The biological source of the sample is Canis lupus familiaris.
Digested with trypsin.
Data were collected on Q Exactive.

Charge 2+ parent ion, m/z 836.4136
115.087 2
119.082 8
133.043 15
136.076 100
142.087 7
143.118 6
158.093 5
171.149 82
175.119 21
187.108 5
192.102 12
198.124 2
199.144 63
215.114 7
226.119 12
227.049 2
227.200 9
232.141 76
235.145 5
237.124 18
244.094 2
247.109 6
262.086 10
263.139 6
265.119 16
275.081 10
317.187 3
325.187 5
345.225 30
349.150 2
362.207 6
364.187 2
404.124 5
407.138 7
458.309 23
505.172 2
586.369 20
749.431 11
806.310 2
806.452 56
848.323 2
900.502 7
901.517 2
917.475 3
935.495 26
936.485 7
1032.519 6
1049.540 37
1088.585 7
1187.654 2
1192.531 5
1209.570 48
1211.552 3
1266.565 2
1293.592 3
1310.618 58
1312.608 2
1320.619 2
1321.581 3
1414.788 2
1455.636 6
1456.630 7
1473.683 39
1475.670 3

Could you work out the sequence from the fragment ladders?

For precursor m/z 836.4136 and charge 2+: neutral mass 1670.813 Da.

y ladder as read from the C-terminus, with water plus a proton (19.018) as the base:
y1 175.119: +156.101 = R
y2 232.141: +57.022 = G
y3 345.225: +113.084 = L/I
y4 458.309: +113.084 = L/I
y5 586.369: +128.060 = Q
y6 749.431: +163.062 = Y
y7 806.452: +57.021 = G
y8 935.495: +129.043 = E
y9 1049.540: +114.045 = N
y10 1209.570: +160.030 = C(+57.02)
y11 1310.618: +101.048 = T
y12 1473.683: +163.065 = Y
From: last y ion; to: whole peptide (MH+); difference: 198.14 = a mass that would fit V + V

b ions read from the N-terminal end; the starting point is a proton (1.007):
b2 199.144: +198.137 = a mass that would fit V + V
b3 362.207: +163.063 = Y

These steps get as far as <gap 198.137>YTC[Carbamidomethyl]NEGYQLLGR, leaving the gaps open. Mass does not tell L from I, so L stands for either.

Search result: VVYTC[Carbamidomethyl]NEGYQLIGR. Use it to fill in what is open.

198.137: VV, 198.137 by calculation
Total: 1670.809 Da calculated, 1670.813 Da from the precursor.

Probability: 99%
Peaks accounted for:
* 136.076 = Y immonium
* 171.149 = a2
* 232.141 = y2
* 199.144 = b2
* 1310.618 = y11
* 806.452 = y7
* 1209.570 = y10
* 1473.683 = y12
* 1049.540 = y9
* 345.225 = y3
* 935.495 = y8
* 458.309 = y4
* 175.119 = y1
* 586.369 = y5
* 237.124 = int(YT-CO)
* 265.119 = int(YT)
* 133.043 = C(cam) immonium
* 749.431 = y6
* 275.081 = int(C[Carbamidomethyl]N)
* 262.086 = int(TC[Carbamidomethyl])
* 215.114 = y2-NH3
* 263.139 = int(VY)
* 362.207 = b3
* 1032.519 = y9-NH3
* 247.109 = int(YT-H2O)
* 235.145 = int(VY-CO)
* 404.124 = int(C[Carbamidomethyl]NE)
* 158.093 = y1-NH3
* 1293.592 = y11-NH3
* 349.150 = int(GYQ)
* 244.094 = int(NE)
* 505.172 = int(TC[Carbamidomethyl]NE)
* 364.187 = int(VYT)